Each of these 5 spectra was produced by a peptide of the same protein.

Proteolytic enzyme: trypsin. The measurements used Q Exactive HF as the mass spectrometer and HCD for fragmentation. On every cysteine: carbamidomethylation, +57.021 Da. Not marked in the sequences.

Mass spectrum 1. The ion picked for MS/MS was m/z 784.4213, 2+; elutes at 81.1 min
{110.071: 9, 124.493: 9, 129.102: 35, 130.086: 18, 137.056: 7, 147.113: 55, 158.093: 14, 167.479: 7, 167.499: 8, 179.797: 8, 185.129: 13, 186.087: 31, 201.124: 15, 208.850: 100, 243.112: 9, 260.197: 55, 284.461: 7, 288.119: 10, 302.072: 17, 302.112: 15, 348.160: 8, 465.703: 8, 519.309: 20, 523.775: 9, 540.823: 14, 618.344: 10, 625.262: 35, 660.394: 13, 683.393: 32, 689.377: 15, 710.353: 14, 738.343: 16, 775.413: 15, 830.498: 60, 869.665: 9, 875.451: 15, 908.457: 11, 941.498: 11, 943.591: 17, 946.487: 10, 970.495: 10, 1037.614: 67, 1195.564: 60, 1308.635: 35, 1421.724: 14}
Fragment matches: y_1 +K at 147.113, y_2 +I at 260.197, y_6 at 660.394, y_8 +GL at 830.498, y_9 +L at 943.591, y_10++ +H at 540.823, y_13++ +LGD at 683.393, b_6 at 625.262, b_7 +L at 738.343, b_9 +GL at 908.457, b_12 +TGE at 1195.564, b_13 +I at 1308.635, b_14 +I at 1421.724, y_1-H2O at 129.102, y_1-NH3 at 130.086, y_12-NH3++ at 618.344, precursor-H2O++ at 775.413, int TGE at 288.119, imm. H at 110.071
Top candidate: SDLGDHLGLTGEIIK, very strong

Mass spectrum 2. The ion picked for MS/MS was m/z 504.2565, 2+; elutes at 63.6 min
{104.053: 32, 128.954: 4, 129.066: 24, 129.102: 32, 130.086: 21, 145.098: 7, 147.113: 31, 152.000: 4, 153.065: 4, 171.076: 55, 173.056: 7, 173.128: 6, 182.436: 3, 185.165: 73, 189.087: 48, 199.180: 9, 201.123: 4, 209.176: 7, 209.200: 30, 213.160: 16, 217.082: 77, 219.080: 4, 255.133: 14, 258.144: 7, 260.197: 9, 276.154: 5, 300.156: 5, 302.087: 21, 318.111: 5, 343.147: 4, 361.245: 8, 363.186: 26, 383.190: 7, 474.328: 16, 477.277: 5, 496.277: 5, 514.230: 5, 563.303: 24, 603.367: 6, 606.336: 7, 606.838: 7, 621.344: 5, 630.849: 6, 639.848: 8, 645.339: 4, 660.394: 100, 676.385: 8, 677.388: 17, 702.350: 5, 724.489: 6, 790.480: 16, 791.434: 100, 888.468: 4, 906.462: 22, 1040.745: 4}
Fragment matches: y_1 +K at 147.113, y_2 +L at 260.197, y_3 +T at 361.245, y_4 +L at 474.328, y_5 +E at 603.367, y_6 +G at 660.394, y_7 +M at 791.434, y_8 +D at 906.462, b_2 +TD at 217.082, y_1-H2O at 129.102, y_1-NH3 at 130.086, a_2 at 189.087, int GEL at 300.156, int MGE at 318.111, imm. M at 104.053
Top candidate: TDMGELTLK, very strong

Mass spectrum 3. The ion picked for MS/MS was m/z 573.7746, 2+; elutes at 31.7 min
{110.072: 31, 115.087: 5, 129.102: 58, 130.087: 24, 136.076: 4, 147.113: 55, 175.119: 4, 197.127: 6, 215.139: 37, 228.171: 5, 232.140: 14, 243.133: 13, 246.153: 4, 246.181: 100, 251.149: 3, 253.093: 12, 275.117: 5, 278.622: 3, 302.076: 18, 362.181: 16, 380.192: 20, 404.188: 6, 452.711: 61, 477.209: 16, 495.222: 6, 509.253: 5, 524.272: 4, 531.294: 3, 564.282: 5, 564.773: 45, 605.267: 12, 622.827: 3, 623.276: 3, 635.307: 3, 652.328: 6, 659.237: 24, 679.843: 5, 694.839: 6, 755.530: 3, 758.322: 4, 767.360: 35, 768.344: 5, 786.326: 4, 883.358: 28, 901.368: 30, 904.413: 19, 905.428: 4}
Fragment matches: y_1 +K at 147.113, y_2 +V at 246.181, y_4 +YD at 524.272, y_5 +Q at 652.328, y_6 +D at 767.360, y_7 +H at 904.413, y_7++ at 452.711, y_8++ +L at 509.253, b_2 +EL at 243.133, b_3 +H at 380.192, b_4 +D at 495.222, b_5 +Q at 623.276, b_7 +YD at 901.368, y_1-H2O at 129.102, y_1-NH3 at 130.087, y_2-H2O at 228.171, y_5-NH3 at 635.307, b_3-H2O at 362.181, b_4-H2O at 477.209, b_5-H2O at 605.267, b_7-H2O at 883.358, a_2 at 215.139, precursor-H2O++ at 564.773, int LH at 251.149, int HD at 253.093, imm. H at 110.072, imm. Y at 136.076
Top candidate: ELHDQYDVK, very strong

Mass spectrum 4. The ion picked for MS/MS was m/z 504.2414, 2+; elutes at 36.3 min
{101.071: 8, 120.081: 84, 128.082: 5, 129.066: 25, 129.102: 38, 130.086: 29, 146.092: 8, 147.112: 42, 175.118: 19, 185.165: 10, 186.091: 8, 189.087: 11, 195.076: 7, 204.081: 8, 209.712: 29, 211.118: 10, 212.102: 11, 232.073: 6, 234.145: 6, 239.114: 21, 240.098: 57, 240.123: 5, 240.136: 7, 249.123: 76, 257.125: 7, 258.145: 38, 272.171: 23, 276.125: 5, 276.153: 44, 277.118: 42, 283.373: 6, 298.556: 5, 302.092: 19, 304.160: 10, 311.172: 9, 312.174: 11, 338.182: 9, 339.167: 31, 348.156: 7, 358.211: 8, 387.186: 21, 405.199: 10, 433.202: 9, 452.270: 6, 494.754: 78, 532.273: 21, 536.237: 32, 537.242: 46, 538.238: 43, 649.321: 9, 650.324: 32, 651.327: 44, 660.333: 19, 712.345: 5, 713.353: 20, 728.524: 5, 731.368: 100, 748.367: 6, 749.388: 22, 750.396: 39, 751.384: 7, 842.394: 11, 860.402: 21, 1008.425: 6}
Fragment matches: y_1 +R at 175.118, y_2 +E at 304.160, y_3 +E at 433.202, y_4 +V at 532.273, y_5 +Q at 660.333, y_6 +A at 731.368, y_7 +E at 860.402, b_2 +FE at 277.118, b_3 +A at 348.156, y_6-H2O at 713.353, y_7-H2O at 842.394, a_2 at 249.123, imm. Q at 101.071, imm. F at 120.081
Top candidate: FEAQVEER, very strong

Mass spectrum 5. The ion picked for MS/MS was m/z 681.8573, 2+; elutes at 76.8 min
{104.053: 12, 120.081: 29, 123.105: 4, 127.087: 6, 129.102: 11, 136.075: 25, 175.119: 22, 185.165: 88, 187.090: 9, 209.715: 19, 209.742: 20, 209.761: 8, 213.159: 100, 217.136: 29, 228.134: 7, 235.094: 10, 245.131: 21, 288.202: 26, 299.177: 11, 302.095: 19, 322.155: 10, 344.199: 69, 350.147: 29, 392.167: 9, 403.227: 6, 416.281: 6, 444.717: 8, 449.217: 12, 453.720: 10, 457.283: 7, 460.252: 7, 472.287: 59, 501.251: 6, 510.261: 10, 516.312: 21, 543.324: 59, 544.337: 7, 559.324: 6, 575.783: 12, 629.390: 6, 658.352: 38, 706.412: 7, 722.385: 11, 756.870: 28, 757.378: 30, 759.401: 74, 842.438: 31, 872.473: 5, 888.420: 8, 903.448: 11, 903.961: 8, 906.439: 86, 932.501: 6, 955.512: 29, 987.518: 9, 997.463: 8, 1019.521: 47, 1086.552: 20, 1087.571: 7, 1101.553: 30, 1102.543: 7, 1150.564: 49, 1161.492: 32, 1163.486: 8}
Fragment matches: y_1 +R at 175.119, y_2 +I at 288.202, y_4 +PS at 472.287, y_5 +A at 543.324, y_6 +D at 658.352, y_7 +T at 759.401, y_8 +M[Oxidation] at 906.439, y_8++ at 453.720, y_9 +L at 1019.521, y_9++ at 510.261, y_10 +M at 1150.564, y_10++ at 575.783, b_2 +LV at 213.159, b_3 +M at 344.199, b_4 +L at 457.283, y_8-CH4SO at 842.438, y_8-H2O at 888.420, y_8-H2O++ at 444.717, y_9-H2O++ at 501.251, y_10-CH4SO at 1086.552, a_2 at 185.165, int ML-CO at 217.136, int ML at 245.131, int MLM[Oxidation] at 392.167, imm. M at 104.053
Top candidate: LVMLM[Oxidation]TDAPSIR, very strong

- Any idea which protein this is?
  Lysine--tRNA ligase (lysS, A0A3Q8CDI8, Liquorilactobacillus hordei).

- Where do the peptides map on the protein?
  ELHDQYDVK (35-43), SDLGDHLGLTGEIIK (102-116), TDMGELTLK (117-125), FEAQVEER (425-432), LVMLMTDAPSIR (467-478).

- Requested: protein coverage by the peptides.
  Residue count: 53 covered of 491 total (11%).